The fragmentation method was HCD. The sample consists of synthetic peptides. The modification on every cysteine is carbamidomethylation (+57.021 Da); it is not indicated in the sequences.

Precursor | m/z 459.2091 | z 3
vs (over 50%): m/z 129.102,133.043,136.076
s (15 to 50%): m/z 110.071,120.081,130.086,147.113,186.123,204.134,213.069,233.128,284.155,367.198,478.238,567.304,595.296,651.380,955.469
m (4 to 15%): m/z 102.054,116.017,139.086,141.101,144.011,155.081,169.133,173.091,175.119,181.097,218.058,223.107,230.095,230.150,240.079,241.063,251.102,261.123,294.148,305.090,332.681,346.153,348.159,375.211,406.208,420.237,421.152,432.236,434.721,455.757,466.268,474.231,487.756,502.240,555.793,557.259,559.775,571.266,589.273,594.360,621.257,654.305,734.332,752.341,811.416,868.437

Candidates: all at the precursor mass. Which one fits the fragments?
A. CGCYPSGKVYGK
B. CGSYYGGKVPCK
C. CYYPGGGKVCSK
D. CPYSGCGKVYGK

Answer: D

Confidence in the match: 99%
Interpreted peaks:
129.102	y1-H2O
136.076	immonium Y
133.043	a1
204.134	y2
130.086	y1-NH3
367.198	y3
147.113	y1
186.123	y2-H2O
651.380	y6
478.238	y9++
955.469	y9
466.268	y4
868.437	y8
421.152	b3
434.721	y8++
406.208	y7++
346.153	int CGK
811.416	y7
559.775	y10++
305.090	int SGC
230.095	a2
240.079	b2-H2O
348.159	int PYS
594.360	y5